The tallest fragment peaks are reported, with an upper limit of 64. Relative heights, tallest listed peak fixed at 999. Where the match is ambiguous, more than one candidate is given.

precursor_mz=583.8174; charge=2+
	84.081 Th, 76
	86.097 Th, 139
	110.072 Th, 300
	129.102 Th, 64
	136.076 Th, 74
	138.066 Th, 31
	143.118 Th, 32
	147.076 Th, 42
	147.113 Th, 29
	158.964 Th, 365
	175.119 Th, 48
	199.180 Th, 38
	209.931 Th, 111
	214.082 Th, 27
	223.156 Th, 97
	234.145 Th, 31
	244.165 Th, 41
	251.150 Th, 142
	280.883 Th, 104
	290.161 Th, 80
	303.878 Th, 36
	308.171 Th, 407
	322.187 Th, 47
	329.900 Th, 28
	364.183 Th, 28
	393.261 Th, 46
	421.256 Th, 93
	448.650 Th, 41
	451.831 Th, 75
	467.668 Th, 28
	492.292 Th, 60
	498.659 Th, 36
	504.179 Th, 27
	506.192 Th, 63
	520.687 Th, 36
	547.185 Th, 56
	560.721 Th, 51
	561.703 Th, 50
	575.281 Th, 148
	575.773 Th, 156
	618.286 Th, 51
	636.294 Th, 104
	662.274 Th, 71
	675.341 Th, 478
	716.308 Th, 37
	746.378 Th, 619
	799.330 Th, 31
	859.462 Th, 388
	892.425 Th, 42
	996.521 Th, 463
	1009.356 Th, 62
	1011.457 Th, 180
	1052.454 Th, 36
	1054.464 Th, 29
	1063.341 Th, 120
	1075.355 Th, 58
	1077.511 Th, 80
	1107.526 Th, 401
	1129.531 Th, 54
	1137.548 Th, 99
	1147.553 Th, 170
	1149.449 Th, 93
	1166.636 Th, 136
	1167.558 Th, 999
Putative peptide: AVHLAPNTTSR
Certainty: confident, 99%
Other possibilities: none in contention
Mods: none
Formula: C49H83N17O16
Calculated mass: 1165.6204 Da
Precursor mass error: -0.1 ppm
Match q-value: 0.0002
Protein: FeS cluster assembly protein SufB (sufB, A0A060HPK8)
Position in protein: 332-342
Taxon: Nitrososphaera viennensis
Precursor neutral mass: 1165.620 Da
Stretches of unproven order: A1-V2, P6-S10
Ions assigned: 86.097 [imm(L/I)] | 110.072 [imm(H)] | 143.118 [a2] | 175.119 [y1] | 290.161 [b3-H2O] | 308.171 [b3] | 322.187 [int(HLA)] | 393.261 [a4] | 421.256 [b4] | 492.292 [b5] | 675.341 [y6] | 746.378 [y7] | 859.462 [y8] | 996.521 [y9]

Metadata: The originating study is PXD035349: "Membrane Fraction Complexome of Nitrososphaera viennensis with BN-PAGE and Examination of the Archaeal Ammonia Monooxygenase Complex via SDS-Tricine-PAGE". Sample species: Nitrososphaera viennensis EN76. Sample details: strain: EN76; material: membrane fraction; medium: freshwater medium with ammonium chloride and pyruvate; setting: continuous bioreactor culture; extract: n-dodecyl-beta-D-maltoside solubilised membrane proteins, gel bands. Proteins were cut into peptides with trypsin. What were the spectra measured on? Q Exactive HF. Fragments with a clear isotope pattern were recalculated as singly charged ions.